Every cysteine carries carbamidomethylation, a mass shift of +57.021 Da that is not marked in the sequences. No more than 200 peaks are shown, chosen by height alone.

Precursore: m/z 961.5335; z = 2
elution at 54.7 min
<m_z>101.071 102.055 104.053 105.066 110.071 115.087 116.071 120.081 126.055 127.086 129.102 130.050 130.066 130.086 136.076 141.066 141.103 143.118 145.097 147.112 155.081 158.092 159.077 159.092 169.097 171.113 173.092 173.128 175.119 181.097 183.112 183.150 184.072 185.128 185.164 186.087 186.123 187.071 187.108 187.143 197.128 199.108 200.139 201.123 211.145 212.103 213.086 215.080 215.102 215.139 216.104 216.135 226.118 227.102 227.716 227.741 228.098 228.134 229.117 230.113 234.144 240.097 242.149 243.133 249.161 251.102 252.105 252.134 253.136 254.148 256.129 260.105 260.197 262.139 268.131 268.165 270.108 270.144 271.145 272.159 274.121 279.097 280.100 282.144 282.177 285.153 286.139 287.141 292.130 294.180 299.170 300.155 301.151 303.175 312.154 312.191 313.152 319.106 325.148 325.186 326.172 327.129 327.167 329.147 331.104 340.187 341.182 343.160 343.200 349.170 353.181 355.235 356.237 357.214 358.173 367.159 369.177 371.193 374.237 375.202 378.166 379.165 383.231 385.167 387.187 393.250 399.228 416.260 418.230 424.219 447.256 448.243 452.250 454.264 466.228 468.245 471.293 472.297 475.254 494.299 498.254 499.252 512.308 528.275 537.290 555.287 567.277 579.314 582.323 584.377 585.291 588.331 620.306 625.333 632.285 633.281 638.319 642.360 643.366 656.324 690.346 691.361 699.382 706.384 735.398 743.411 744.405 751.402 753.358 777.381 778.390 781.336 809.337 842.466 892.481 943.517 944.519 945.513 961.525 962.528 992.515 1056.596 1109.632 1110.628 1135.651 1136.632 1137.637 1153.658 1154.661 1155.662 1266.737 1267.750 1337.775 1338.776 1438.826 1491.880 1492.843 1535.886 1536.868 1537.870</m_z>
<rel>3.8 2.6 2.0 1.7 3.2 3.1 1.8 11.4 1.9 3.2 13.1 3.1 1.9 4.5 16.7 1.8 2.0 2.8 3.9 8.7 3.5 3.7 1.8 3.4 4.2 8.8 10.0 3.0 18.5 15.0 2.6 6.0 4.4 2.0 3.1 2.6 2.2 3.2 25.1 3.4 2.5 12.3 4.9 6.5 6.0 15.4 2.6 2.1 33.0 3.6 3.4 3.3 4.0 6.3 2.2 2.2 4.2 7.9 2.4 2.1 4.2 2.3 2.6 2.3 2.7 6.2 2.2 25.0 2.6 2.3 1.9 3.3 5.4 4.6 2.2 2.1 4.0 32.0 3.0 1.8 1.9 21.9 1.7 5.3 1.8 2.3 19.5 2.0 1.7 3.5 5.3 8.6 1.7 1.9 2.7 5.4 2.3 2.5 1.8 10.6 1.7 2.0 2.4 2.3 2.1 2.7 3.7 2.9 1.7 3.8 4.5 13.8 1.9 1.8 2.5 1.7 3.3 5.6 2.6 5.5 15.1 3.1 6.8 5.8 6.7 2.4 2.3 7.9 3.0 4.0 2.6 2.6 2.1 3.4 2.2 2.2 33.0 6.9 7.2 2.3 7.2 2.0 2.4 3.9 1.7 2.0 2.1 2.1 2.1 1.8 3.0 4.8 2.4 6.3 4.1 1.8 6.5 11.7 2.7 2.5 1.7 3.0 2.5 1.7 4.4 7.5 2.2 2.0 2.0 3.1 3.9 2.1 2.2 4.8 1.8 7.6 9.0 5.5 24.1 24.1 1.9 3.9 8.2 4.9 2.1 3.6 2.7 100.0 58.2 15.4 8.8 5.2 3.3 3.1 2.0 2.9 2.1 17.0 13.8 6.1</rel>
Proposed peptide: DVATPTAIPLTVTPELQR
Match confidence: 99%
Mods: none; Elemental formula: C85H144N22O28; Theoretical neutral mass: 1921.0520 Da; Intensity explained: 47%; Bonds covered: 15 of 17; Organism: Drosophila melanogaster; Observed mass: 1921.052 Da
Assigned peaks: 175.119 [y1] | 303.175 [y2] | 416.260 [y3] | 642.360 [y5] | 743.411 [y6] | 842.466 [y7] | 943.517 [y8] | 1056.596 [y9] | 1153.658 [y10] | 1266.737 [y11] | 1337.775 [y12] | 1438.826 [y13] | 1535.886 [y14] | 215.102 [b2] | 286.139 [b3] | 387.187 [b4] | 585.291 [b6] | 656.324 [b7] | 158.092 [y1-NH3] | 399.228 [y3-NH3] | 528.275 [y4-NH3] | 625.333 [y5-NH3] | 1135.651 [y10-H2O] | 1136.632 [y10-NH3] | 268.131 [b3-H2O] | 369.177 [b4-H2O] | 466.228 [b5-H2O] | 567.277 [b6-H2O] | 638.319 [b7-H2O] | 751.402 [b8-H2O] | 187.108 [a2] | 961.525 [precursor++] | 252.134 [internal-ATP-H2O] | 254.148 [internal-VAT-H2O] | 270.144 [internal-ATP] | 272.159 [internal-VAT] | 282.144 [internal-TPT-H2O] | 294.180 [internal-PLT-H2O] | 300.155 [internal-TPT] | 312.191 [internal-PLT] | 340.187 [internal-PEL] | 353.181 [internal-ELQ-H2O] | 371.193 [internal-ELQ] | 383.231 [internal-PTAI] | 468.245 [internal-PELQ] | 512.308 [internal-PLTVT] | 101.071 [immonium Q] | 102.055 [immonium E] | 216.104 [b2 iso1] | 253.136 [internal-ATP-H2O iso1] | 271.145 [internal-ATP iso1] | 287.141 [b3 iso1] | 643.366 [y5 iso1] | 944.519 [y8 iso1] | 1137.637 [y10-NH3 iso1] | 1154.661 [y10 iso1] | 1155.662 [y10 iso2] | 1267.750 [y11 iso1] | 1338.776 [y12 iso1]

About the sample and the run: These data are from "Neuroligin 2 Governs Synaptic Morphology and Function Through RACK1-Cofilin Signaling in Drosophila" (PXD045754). The sample is from Drosophila melanogaster. Experimental condition: extract: affinity pull-down. Proteolysis: trypsin. Run on Q Exactive, fragmented with HCD.